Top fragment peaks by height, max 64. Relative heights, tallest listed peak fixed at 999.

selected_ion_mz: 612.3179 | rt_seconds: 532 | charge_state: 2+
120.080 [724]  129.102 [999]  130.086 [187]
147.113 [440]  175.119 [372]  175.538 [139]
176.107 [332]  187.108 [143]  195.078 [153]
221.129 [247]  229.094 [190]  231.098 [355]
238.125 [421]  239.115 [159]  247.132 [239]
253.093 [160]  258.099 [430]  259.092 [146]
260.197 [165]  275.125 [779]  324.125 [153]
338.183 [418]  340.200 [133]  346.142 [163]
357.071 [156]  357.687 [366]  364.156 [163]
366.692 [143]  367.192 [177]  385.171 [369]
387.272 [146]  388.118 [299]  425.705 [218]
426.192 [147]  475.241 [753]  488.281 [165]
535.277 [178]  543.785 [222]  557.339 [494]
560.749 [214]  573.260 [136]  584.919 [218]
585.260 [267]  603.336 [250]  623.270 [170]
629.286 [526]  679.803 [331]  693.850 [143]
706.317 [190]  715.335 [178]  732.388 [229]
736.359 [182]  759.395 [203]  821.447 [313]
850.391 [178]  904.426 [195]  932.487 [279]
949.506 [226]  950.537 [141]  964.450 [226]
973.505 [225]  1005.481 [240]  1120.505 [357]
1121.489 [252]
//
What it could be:
  HHQGYINNLK (0.99)
PTMs: none; Chemical formula: C54H82N18O15; Calculated monoisotopic mass: 1222.6207 Da; Matched intensity: 32%; Cleavages seen: 8 of 9; Order not shown by the fragments: G4-Y5
Marked peaks: 129.102: y1-H2O+, 275.125: b2+, 147.113: y1+, 385.171: b3-H2O+, 821.447: y7+, 932.487: y8-NH3+, 247.132: a2+, 949.506: y8+, 964.450: b8+, 543.785: y9++, 425.705: b7++, 130.086: y1-NH3+, 736.359: b6+, 535.277: y9-NH3++, 850.391: b7+, 623.270: b5+, 488.281: y4+, 260.197: y2+

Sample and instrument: The proteins were cleaved with trypsin. The spectra were recorded on Q Exactive HF.